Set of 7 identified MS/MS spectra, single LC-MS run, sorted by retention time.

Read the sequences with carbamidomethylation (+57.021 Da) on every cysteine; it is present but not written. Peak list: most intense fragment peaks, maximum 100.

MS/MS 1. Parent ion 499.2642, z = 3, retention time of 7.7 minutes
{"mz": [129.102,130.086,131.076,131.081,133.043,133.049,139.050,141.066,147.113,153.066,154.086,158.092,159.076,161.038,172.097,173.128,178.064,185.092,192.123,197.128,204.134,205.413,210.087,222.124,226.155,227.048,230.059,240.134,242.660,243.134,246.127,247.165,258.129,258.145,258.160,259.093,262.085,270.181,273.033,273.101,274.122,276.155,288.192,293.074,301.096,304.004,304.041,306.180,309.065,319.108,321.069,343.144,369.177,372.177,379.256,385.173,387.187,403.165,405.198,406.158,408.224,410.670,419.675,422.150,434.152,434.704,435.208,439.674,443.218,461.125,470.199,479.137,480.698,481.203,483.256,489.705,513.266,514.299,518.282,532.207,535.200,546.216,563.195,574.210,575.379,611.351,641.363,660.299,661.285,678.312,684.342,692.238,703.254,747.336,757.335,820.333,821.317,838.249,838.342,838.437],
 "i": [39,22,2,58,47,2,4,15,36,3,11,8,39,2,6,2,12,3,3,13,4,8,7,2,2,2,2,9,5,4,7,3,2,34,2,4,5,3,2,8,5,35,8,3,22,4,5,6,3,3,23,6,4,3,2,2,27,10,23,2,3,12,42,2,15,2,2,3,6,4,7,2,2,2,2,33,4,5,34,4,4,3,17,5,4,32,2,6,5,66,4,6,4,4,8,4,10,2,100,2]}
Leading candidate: KPSEAKEDPPNVGK
Match confidence: fairly confident
Not ruled out: n/a
Modified residues: none
Elemental formula: C64H106N18O23
Precursor error: +2.0 ppm
Bond coverage: 8 of 13
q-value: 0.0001
Marked peaks:
* 129.10 = y1-H2O
* 130.09 = y1-NH3
* 147.11 = y1
* 204.13 = y2
* 226.16 = b2
* 306.18 = y6++
* 434.70 = b8-NH3++
* 435.21 = b8-NH3++ 13C
* 443.22 = b8++
* 483.26 = y9-H2O++
* 513.27 = b5
* 514.30 = y5
* 611.35 = y6
* 641.36 = b6
* 684.34 = y13++
Probable co-eluting peptide: GTCCLEEK (2+, m/z 498.71): b2 159.08, y2 276.16, b3 319.11, y3 405.20, b4 479.14, y4 518.28, y5 678.31, y6 838.34

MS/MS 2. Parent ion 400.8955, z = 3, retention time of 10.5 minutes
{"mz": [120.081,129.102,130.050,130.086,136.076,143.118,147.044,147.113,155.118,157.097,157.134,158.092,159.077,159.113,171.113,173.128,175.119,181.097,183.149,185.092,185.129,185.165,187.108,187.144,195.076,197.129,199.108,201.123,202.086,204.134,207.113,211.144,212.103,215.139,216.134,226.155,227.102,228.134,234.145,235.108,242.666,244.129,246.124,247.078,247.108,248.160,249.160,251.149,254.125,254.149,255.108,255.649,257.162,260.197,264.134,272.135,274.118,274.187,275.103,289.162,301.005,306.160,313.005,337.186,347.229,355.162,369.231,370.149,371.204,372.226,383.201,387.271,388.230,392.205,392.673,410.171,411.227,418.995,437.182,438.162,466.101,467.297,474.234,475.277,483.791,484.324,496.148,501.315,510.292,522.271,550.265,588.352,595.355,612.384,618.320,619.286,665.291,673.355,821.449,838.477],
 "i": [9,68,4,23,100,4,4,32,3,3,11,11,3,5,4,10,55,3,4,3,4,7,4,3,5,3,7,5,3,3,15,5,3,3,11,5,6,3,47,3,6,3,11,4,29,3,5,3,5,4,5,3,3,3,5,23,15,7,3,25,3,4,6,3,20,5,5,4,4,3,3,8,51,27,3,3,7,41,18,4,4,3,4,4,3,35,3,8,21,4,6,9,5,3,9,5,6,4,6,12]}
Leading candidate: AYKPEQPLVR
Match confidence: confident
Not ruled out: n/a
Modified residues: none
Elemental formula: C55H89N15O15
Precursor error: -1.3 ppm
Bond coverage: 7 of 9
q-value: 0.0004
Marked peaks:
* 136.08 = imm(Y)
* 158.09 = y1-NH3
* 175.12 = y1
* 207.11 = a2
* 235.11 = b2
* 242.67 = y4++
* 257.16 = y2-NH3
* 274.19 = y2
* 355.16 = int PEQ
* 387.27 = y3
* 411.23 = y7-NH3++
* 467.30 = y4-NH3
* 475.28 = y8-NH3++
* 483.79 = y8++
* 484.32 = y4
* 595.36 = y5-NH3
* 612.38 = y5
* 821.45 = y7-NH3
* 838.48 = y7

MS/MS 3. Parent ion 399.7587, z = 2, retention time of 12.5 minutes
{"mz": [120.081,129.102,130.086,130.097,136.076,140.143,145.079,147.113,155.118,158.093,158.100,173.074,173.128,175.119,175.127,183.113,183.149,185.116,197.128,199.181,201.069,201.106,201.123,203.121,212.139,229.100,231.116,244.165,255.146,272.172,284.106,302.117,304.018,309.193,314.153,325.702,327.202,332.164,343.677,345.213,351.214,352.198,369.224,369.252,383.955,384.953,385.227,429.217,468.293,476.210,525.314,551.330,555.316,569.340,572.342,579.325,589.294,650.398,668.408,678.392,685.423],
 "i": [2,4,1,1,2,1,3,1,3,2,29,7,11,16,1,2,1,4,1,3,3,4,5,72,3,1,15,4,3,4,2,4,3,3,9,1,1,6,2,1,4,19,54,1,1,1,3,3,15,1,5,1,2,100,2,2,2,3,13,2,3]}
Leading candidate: ILQVTPK
Match confidence: fairly confident
Not ruled out: n/a
Modified residues: none
Elemental formula: C37H67N9O10
Precursor error: +2.2 ppm
Bond coverage: 5 of 6
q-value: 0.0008
Marked peaks:
* 129.10 = y1-H2O
* 130.09 = y1-NH3
* 147.11 = y1
* 199.18 = a2
* 244.17 = y2
* 327.20 = y3-H2O
* 345.21 = y3
* 555.32 = y5-NH3
* 572.34 = y5
* 685.42 = y6
Probable co-eluting peptide: MVTVPPR (2+, m/z 400.23): y1 175.12, b2 231.12, y2 272.17, b3 332.16, y3 369.22, y4 468.29, y5 569.34, y6 668.41

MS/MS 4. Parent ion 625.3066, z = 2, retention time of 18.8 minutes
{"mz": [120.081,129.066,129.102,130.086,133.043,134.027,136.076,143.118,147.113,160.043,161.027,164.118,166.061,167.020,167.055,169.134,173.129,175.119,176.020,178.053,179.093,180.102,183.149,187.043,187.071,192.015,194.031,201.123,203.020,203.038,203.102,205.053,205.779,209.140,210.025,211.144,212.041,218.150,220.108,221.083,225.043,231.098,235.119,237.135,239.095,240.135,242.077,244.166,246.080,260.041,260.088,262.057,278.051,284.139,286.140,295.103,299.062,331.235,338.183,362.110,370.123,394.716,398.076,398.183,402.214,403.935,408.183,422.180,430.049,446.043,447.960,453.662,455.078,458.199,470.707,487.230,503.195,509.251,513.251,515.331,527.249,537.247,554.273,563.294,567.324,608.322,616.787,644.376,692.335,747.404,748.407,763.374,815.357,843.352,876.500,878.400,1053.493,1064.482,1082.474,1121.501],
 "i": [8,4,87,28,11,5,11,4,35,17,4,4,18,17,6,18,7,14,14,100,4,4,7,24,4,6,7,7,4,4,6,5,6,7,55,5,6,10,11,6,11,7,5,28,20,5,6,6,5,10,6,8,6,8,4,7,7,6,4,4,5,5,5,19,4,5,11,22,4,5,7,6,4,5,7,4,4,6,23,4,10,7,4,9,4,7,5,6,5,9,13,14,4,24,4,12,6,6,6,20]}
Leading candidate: KGWDAEGSPFR
Match confidence: fairly confident
Not ruled out: n/a
Modified residues: none
Elemental formula: C56H80N16O17
Precursor error: +7.9 ppm
Bond coverage: 7 of 10
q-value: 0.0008
Marked peaks:
* 120.08 = imm(F)
* 175.12 = y1
* 402.21 = y3-NH3
* 487.23 = b4
* 563.29 = y5
* 616.79 = precursor-NH3++
* 692.34 = y6
* 763.37 = y7
* 878.40 = y8
* 1064.48 = y9
* 1121.50 = y10

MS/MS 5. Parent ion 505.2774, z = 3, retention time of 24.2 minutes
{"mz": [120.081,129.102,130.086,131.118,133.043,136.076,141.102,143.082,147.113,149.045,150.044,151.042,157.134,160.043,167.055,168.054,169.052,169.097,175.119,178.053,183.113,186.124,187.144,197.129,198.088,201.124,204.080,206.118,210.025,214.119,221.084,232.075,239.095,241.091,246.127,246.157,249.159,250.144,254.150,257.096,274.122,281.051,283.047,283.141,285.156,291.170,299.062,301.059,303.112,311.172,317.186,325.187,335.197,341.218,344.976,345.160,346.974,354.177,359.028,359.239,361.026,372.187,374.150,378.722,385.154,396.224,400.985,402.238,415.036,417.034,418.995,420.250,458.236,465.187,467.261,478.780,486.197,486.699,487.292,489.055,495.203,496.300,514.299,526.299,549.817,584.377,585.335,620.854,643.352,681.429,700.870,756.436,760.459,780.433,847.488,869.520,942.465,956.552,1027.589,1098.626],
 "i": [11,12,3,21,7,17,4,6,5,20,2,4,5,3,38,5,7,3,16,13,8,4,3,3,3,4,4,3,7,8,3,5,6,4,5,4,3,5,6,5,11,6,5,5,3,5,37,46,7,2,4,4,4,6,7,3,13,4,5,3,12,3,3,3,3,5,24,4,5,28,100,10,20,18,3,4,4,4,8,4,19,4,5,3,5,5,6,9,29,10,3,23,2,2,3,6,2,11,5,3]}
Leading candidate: LCAAAASILGKPADR
Match confidence: confident
Not ruled out: n/a
Modified residues: only the fixed ones
Elemental formula: C64H112N20O20S
Precursor error: +1.4 ppm
Bond coverage: 11 of 14
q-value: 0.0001
Marked peaks:
* 133.04 = imm(C(cam))
* 175.12 = y1
* 246.13 = a2
* 274.12 = b2
* 285.16 = y5-NH3++
* 345.16 = b3
* 378.72 = y7++
* 458.24 = y4
* 478.78 = y9++
* 514.30 = y10++
* 549.82 = y11++
* 585.34 = y12++
* 620.85 = y13++
* 643.35 = y6
* 700.87 = y14++
* 756.44 = y7
* 869.52 = y8
* 956.55 = y9
* 1027.59 = y10
* 1098.63 = y11

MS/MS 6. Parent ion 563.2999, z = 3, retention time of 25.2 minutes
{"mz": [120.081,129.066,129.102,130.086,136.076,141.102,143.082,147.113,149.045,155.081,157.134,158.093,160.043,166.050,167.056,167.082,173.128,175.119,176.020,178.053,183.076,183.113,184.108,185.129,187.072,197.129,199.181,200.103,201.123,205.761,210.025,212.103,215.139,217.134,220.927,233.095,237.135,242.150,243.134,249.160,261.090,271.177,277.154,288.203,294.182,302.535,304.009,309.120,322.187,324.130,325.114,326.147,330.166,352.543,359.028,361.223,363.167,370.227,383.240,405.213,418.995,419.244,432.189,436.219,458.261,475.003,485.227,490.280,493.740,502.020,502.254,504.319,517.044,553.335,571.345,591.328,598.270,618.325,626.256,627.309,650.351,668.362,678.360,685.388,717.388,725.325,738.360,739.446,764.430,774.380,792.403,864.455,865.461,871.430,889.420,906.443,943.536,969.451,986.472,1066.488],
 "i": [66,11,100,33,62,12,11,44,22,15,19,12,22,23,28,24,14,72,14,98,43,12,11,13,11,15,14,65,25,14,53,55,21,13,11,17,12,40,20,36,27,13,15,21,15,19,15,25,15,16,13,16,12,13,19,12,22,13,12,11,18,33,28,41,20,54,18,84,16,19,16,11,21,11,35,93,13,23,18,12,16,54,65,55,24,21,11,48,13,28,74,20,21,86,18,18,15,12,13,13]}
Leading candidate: KSLELNPNNSTAMLR
Match confidence: confident
Not ruled out: n/a
Modified residues: none
Elemental formula: C70H122N22O24S
Precursor error: +3.3 ppm
Bond coverage: 11 of 14
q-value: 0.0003
Marked peaks:
* 158.09 = y1-NH3
* 175.12 = y1
* 271.18 = y2-NH3
* 288.20 = y2
* 326.15 = int NPN
* 330.17 = int SLE
* 419.24 = y3
* 458.26 = b4
* 490.28 = y4
* 493.74 = y9-NH3++
* 502.25 = y9++
* 553.34 = b5-H2O
* 571.35 = b5
* 591.33 = y5
* 668.36 = b6-NH3
* 678.36 = y6
* 685.39 = b6
* 764.43 = b7-H2O
* 792.40 = y7
* 889.42 = y8-NH3
* 906.44 = y8
* 986.47 = y9-NH3

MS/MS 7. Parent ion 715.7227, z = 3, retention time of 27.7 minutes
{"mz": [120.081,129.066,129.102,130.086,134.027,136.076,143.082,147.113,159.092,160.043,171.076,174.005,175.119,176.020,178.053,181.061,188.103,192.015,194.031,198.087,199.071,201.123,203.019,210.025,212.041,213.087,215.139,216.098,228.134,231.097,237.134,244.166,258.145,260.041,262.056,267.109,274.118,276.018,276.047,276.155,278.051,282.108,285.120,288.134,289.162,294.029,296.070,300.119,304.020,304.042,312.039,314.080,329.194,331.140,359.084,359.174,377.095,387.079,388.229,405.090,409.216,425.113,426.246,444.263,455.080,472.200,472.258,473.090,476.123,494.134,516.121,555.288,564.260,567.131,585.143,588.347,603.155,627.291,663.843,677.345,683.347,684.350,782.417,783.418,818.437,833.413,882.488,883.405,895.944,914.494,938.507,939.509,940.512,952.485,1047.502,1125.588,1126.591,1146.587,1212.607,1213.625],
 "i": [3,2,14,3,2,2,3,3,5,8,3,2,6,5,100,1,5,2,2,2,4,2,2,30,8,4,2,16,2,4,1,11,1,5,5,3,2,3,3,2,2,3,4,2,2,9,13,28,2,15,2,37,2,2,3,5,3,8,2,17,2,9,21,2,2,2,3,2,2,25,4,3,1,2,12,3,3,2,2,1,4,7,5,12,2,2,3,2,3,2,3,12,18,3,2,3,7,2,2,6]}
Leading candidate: KLISVETDIVVDHYKEEK
Match confidence: fairly confident
Not ruled out: n/a
Modified residues: none
Elemental formula: C96H157N23O32
Precursor error: +4.6 ppm
Bond coverage: 7 of 17
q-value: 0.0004
Marked peaks:
* 129.10 = y1-H2O
* 130.09 = y1-NH3
* 136.08 = imm(Y)
* 147.11 = y1
* 258.15 = y2-H2O
* 276.16 = y2
* 833.41 = y6
* 895.94 = y15++
* 952.49 = y16++
* 1047.50 = y8
* 1146.59 = y9

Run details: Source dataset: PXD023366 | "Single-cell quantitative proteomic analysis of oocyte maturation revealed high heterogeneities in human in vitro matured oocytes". Sample origin: Homo sapiens. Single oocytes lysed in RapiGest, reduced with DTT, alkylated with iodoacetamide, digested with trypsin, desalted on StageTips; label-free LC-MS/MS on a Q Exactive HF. Sample conditions: material: oocyte (single cell); time: germinal vesicle stage; treatment: none (immature). The proteins underwent trypsin digestion. Recorded with HCD fragmentation (instrument: Q Exactive HF).